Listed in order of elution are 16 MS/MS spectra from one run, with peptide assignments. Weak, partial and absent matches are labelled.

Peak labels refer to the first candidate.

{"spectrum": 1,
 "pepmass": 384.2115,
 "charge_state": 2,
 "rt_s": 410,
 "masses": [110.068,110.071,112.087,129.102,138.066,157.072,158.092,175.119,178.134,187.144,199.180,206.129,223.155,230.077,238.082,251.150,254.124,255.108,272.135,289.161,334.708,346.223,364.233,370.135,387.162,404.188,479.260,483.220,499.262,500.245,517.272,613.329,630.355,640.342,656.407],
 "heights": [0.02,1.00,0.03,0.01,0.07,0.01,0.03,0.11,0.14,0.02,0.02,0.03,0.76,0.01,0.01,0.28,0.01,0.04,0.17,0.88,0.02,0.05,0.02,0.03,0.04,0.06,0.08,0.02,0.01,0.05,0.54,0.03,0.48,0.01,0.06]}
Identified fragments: y1 = 175.119; y5 = 517.272; y6 = 630.355; b2 = 251.150; y1-17 = 158.092; y5-18 = 499.262; y5-17 = 500.245; y6-17 = 613.329; a2 = 223.155; Imm-H = 110.071; Imm-R-17 = 112.087
Candidates:
#1 HLGSTPR | 25%
#2 HLVGGER | 20%
#3 none of these | 55%
Different peptides fit this precursor.
Neutral mass: 766.408 Da

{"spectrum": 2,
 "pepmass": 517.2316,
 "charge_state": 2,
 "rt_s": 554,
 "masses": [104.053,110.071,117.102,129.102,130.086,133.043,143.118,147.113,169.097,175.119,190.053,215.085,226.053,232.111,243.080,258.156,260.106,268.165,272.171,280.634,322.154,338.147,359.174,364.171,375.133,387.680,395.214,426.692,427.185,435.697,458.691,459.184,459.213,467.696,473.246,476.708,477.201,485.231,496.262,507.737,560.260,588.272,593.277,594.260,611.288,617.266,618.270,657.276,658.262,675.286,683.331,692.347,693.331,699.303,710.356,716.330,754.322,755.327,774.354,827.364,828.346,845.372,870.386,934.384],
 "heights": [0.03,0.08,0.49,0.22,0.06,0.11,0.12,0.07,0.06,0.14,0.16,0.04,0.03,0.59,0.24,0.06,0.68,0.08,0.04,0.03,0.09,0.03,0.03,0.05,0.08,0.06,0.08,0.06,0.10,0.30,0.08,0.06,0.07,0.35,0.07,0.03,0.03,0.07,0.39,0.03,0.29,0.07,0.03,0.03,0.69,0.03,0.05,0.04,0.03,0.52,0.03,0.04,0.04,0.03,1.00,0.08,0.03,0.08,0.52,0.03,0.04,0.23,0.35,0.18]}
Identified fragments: y1 = 175.119; y2 = 322.154; y3 = 459.213; y4 = 560.260; y4^2+ = 280.634; y5 = 675.286; y5^2+ = 338.147; y6 = 774.354; y6^2+ = 387.680; y7 = 934.384; y7^2+ = 467.696; b2 = 260.106; b3 = 359.174; y2-64 = 258.156; y3-64 = 395.214; y4-64 = 496.262; y5-64 = 611.288; y5-18 = 657.276; y5-17 = 658.262; y6-64 = 710.356; y7-64 = 870.386; y7-64^2+ = 435.697; y7-18^2+ = 458.691; y7-17^2+ = 459.184; a2 = 232.111; p-64^2+ = 485.231; int(C(+57.02)VD) = 375.133; Imm-M = 104.053; Imm-H = 110.071; Imm-C(cam) = 133.043
Candidates:
#1 VC(+57.02)VDTHM(+15.99)R | 99%
Neutral mass: 1032.449 Da; Residues whose order the peaks leave open: none

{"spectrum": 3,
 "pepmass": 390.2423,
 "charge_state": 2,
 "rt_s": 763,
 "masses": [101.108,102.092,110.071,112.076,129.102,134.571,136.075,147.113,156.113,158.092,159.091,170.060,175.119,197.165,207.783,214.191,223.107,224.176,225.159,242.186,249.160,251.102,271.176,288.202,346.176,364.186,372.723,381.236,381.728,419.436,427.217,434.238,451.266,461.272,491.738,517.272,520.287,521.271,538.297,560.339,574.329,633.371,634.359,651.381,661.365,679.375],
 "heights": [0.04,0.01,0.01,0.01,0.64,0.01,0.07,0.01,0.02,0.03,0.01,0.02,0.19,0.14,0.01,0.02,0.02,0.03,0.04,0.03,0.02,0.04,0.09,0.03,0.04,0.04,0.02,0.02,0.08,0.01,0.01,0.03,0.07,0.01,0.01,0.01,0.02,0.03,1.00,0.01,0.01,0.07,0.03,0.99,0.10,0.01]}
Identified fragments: nothing assigned
Candidates: no peptide assigned
Neutral mass: 778.470 Da

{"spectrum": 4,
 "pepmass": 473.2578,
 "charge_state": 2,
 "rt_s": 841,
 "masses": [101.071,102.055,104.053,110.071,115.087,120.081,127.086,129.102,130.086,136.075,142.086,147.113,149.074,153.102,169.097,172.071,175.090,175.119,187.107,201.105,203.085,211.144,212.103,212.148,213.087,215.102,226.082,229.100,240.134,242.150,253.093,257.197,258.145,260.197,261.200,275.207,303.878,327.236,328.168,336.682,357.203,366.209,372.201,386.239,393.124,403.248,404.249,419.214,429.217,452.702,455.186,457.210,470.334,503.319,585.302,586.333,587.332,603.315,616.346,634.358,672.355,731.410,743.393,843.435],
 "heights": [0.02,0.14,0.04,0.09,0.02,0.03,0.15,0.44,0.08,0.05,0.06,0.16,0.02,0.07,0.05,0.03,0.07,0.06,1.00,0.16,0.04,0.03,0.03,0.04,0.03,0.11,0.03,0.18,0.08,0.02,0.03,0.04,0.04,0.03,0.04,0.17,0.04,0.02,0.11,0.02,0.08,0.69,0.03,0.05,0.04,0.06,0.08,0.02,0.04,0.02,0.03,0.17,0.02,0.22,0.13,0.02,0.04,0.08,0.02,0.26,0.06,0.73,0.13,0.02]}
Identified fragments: y1 = 147.113; y2 = 275.207; y3 = 404.249; y4 = 503.319; y5 = 634.358; y6 = 731.410; y6^2+ = 366.209; b2 = 215.102; y1-18 = 129.102; y1-17 = 130.086; y2-18 = 257.197; y3-18 = 386.239; y5-18 = 616.346; y6-18^2+ = 357.203; a2 = 187.107; int(PM-28) = 201.105; int(PM) = 229.100; int(EK-18) = 240.134; int(EK) = 258.145; int(VPM) = 328.168; int(PMVE) = 457.210; int(PMVEK) = 585.302; Imm-E = 102.055; Imm-M = 104.053
Candidates:
#1 DVPMVEKK | 99%
Neutral mass: 944.501 Da; Residues whose order the peaks leave open: D1-V2

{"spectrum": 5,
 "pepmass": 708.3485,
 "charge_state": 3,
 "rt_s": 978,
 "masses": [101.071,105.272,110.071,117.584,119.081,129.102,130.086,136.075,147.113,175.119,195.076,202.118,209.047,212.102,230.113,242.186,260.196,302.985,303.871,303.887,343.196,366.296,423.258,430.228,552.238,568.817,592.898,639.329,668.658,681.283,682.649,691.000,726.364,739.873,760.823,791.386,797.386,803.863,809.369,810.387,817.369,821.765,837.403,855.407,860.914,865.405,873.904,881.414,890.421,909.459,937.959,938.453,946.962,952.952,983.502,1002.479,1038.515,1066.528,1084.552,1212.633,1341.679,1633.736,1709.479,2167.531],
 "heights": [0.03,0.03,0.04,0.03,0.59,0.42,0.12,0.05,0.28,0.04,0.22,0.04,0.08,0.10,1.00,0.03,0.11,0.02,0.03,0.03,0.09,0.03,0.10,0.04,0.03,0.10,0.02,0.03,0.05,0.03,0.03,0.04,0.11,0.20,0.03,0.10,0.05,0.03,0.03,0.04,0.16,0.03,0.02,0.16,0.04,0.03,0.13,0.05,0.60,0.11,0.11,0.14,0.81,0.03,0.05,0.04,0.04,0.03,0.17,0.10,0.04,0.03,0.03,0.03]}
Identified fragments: nothing assigned
Candidates: none found
Neutral mass: 2122.024 Da

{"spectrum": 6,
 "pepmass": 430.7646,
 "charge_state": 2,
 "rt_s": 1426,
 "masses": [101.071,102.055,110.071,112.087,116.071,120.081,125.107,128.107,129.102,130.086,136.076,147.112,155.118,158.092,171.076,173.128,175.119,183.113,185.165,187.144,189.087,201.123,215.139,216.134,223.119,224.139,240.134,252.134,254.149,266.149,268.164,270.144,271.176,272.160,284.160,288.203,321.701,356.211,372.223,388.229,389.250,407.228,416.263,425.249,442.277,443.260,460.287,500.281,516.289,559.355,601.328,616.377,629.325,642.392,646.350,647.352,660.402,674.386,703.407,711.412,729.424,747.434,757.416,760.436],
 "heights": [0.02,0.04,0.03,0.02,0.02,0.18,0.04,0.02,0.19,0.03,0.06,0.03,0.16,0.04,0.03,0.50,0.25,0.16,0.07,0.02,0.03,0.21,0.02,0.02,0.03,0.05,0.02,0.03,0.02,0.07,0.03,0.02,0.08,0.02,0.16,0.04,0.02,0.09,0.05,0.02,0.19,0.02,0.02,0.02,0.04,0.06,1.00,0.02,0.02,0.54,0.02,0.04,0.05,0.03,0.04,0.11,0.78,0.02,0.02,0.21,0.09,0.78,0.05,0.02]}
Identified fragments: y1 = 147.112; y3 = 389.250; y4 = 460.287; y5 = 559.355; b2 = 189.087; y1-18 = 129.102; y1-17 = 130.086; y3-17 = 372.223; y4-18 = 442.277; y4-17 = 443.260; b2-18 = 171.076; b3-18 = 284.160
Candidates:
#1 TSLVAKNK | 90%
Neutral mass: 859.515 Da; Residues whose order the peaks leave open: T1-S2, K6-N7

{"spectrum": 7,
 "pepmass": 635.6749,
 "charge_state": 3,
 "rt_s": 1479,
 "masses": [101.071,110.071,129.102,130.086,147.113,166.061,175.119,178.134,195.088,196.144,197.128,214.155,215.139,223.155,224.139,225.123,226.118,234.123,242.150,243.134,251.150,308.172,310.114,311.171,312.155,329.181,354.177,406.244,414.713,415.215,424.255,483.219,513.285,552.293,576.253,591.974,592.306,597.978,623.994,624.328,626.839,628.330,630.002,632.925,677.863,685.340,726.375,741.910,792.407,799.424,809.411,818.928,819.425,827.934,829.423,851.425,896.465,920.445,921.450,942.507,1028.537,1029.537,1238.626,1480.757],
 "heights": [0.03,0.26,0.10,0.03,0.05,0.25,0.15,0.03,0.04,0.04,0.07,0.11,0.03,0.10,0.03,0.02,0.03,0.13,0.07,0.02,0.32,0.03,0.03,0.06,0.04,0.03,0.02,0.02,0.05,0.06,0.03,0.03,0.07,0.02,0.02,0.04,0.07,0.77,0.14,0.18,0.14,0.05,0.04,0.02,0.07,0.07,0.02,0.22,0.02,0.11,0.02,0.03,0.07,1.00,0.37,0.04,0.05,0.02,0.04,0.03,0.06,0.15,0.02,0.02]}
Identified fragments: y1 = 175.119; y5 = 685.340; y8^2+ = 513.285; y10^2+ = 628.330; y11^2+ = 677.863; y12^2+ = 741.910; y13^2+ = 799.424; y14^2+ = 827.934; y14^3+ = 552.293; y15^2+ = 896.465; y15^3+ = 597.978; b2 = 251.150; b3 = 308.172; y10-17 = 1238.626; y14-18^2+ = 818.928; y14-17^2+ = 819.425; a2 = 223.155; p-17^3+ = 630.002; int(HG) = 195.088; int(HGD) = 310.114; int(TEAL) = 415.215; Imm-H = 110.071
Candidates:
#1 IHGDKVTEALRPFHER | 99%
Neutral mass: 1904.003 Da; Residues whose order the peaks leave open: T7-E8, A9-R11, P12-E15

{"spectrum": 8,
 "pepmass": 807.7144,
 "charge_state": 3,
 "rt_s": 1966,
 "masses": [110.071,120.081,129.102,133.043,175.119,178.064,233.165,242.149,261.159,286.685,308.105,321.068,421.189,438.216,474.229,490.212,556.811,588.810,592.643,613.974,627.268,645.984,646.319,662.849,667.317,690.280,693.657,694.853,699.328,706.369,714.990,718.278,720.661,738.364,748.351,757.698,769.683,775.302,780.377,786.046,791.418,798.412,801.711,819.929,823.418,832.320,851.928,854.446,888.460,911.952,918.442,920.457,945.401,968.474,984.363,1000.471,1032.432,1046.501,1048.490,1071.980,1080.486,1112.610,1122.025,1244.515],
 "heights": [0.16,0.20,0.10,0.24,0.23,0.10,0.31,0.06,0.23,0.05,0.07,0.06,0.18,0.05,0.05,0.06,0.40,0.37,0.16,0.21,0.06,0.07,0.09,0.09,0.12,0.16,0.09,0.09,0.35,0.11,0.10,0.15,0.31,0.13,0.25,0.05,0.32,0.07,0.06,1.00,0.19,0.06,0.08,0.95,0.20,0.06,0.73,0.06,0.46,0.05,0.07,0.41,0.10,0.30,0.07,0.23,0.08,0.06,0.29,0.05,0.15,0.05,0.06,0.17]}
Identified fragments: nothing assigned
Candidates: unidentified
Neutral mass: 2420.121 Da

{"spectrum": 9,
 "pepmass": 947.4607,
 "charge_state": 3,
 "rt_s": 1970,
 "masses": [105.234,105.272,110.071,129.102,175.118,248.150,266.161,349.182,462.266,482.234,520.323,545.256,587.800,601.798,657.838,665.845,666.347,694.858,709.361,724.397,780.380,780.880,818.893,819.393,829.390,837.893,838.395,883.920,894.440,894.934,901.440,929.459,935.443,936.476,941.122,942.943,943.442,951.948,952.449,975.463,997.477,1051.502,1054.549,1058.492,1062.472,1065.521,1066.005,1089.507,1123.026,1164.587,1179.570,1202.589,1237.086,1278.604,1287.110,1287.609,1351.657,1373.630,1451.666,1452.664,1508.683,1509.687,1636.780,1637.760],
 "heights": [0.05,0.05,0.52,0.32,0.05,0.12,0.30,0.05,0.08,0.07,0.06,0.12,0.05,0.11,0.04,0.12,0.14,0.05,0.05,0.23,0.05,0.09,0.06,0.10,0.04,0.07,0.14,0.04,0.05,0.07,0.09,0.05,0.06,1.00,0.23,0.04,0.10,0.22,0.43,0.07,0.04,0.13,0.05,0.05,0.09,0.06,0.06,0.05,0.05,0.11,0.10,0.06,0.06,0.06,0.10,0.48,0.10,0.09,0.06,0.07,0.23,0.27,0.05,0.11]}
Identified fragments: nothing assigned
Candidates: no peptide assigned
Neutral mass: 2839.360 Da

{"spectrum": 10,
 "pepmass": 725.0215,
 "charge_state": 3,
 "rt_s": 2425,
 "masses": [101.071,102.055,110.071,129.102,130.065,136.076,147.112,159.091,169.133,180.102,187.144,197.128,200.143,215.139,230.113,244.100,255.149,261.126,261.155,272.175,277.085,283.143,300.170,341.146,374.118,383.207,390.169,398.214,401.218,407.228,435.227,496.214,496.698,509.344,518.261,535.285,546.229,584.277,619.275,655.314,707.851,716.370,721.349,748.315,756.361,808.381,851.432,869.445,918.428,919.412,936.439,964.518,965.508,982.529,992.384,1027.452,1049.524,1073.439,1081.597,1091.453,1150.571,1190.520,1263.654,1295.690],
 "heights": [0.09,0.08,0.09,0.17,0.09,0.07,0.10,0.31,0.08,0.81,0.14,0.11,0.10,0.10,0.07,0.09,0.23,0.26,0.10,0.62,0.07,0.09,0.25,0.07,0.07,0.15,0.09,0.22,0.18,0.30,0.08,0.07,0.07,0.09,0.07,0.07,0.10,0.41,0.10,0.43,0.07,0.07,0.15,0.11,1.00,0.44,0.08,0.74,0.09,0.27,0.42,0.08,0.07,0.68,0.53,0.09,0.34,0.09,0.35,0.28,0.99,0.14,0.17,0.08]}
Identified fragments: nothing assigned
Candidates: unknown
Neutral mass: 2172.043 Da
Seems to contain ions of: WLTIQSGEQPYK, 2+, precursor 725.37. Ions: y1 = 147.112; b2 = 300.170; b3 = 401.218; y3 = 407.228; y4 = 535.285; y6 = 721.349; y7 = 808.381; y8 = 936.439; y9 = 1049.524; y10 = 1150.571; y11 = 1263.654

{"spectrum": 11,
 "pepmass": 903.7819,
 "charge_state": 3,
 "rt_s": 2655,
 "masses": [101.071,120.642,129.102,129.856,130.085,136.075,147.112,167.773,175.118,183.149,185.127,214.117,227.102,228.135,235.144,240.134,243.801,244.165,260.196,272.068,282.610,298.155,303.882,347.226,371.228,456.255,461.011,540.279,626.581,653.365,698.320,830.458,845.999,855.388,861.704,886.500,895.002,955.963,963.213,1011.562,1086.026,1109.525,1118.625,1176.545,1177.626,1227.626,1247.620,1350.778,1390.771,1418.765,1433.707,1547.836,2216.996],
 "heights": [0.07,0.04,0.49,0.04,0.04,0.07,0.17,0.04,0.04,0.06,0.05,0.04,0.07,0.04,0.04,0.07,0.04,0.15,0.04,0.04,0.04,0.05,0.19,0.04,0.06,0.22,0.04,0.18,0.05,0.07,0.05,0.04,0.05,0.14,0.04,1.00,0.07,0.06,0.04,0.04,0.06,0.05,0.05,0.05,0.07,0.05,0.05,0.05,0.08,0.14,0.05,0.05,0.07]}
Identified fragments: nothing assigned
Candidates: not identified
Neutral mass: 2708.324 Da

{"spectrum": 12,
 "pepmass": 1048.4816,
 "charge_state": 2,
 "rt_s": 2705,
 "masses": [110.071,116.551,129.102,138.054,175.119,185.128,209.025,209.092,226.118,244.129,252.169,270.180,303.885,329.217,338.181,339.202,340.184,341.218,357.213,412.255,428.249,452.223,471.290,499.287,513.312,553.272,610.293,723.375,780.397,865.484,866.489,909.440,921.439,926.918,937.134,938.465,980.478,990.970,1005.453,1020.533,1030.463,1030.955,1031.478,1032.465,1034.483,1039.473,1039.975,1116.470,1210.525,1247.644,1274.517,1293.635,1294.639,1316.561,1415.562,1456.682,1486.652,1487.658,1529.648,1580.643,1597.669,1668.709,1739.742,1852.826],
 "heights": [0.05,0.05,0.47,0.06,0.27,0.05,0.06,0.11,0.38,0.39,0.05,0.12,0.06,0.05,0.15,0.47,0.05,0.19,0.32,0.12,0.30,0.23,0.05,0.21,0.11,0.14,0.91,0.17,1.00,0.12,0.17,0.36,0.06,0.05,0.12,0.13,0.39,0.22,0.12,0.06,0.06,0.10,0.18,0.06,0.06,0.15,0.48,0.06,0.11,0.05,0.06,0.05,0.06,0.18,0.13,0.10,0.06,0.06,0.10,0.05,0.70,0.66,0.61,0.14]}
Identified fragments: nothing assigned
Candidates: no peptide assigned
Neutral mass: 2094.949 Da

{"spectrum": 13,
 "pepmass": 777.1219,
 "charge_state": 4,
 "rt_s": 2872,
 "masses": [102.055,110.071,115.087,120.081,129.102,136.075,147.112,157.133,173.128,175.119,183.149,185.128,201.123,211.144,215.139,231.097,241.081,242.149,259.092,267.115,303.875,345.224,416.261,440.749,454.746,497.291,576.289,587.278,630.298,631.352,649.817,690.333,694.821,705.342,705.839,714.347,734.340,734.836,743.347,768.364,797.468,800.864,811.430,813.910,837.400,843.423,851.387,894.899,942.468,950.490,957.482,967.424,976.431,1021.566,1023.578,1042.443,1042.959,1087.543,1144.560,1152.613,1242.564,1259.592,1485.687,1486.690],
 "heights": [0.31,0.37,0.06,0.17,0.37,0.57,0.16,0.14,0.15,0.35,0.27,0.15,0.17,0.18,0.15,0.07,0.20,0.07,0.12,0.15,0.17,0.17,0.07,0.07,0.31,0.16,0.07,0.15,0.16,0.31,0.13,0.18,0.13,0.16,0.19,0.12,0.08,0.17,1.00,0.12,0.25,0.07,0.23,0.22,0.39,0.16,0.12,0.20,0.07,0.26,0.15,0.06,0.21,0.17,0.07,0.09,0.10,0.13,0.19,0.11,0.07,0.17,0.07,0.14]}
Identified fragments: nothing assigned
Candidates: unidentified
Neutral mass: 3104.458 Da

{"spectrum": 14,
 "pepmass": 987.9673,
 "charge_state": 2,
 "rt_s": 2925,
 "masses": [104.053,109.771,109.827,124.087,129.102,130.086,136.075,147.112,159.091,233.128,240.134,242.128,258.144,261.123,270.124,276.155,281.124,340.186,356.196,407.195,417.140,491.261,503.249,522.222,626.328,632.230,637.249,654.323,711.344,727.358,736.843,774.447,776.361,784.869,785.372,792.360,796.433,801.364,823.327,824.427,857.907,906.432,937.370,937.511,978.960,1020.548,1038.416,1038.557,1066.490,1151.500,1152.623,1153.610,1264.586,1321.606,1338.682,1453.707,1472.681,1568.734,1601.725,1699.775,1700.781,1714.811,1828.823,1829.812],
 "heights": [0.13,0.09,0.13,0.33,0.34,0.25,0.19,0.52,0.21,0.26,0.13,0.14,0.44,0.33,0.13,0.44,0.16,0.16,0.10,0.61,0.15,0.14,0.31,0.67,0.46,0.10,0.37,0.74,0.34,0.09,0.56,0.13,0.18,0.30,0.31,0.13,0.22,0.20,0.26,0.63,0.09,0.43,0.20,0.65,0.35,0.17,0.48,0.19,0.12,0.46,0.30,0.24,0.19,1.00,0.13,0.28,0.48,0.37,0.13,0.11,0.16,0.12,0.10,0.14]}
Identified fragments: nothing assigned
Candidates: no confident match
Neutral mass: 1973.920 Da

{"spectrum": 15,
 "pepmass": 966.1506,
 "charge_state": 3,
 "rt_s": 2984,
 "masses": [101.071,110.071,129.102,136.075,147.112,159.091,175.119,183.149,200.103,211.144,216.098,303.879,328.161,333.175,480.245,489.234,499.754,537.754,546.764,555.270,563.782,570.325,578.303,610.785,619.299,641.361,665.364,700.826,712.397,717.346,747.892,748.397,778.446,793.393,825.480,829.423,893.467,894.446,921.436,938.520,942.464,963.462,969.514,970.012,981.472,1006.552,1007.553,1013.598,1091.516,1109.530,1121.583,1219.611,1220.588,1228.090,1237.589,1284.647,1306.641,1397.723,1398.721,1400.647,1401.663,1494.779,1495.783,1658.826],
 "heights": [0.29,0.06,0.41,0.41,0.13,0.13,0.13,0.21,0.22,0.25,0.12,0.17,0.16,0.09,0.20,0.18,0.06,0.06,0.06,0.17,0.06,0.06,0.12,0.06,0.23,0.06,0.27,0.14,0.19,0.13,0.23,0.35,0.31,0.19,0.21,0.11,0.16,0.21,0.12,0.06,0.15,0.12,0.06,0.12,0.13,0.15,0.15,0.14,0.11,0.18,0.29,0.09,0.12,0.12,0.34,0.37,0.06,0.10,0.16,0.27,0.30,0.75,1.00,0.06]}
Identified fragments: nothing assigned
Candidates: none found
Neutral mass: 2895.430 Da

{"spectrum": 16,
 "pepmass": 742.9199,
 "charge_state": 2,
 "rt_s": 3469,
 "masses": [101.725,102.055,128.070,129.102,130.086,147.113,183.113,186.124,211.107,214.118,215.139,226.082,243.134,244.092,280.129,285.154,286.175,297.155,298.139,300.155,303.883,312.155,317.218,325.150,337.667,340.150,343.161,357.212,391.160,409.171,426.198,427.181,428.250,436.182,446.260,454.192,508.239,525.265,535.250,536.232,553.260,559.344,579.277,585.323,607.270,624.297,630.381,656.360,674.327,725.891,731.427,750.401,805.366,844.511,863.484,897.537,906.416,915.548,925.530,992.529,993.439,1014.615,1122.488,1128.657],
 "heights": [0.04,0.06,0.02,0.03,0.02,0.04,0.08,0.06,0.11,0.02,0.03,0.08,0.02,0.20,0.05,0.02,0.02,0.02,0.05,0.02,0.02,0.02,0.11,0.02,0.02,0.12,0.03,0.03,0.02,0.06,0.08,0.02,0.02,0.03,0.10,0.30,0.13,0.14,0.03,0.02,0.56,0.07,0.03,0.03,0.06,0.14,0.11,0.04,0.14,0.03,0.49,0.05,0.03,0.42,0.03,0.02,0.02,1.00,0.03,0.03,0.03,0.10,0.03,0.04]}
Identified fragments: nothing assigned
Candidates: unidentified
Neutral mass: 1483.825 Da

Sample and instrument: The sample is from Homo sapiens. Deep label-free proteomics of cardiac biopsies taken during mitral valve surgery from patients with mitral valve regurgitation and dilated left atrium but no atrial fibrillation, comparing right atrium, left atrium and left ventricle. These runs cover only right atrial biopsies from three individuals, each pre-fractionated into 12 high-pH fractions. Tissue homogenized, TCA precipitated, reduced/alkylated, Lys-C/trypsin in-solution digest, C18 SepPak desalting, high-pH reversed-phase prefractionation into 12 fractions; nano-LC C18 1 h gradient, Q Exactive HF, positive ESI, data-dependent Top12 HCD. Sample details: material: right atrium biopsy; clinical group: mitral valve regurgitation; fraction: 2. Digestion enzyme: trypsin. Fragmentation was done with HCD.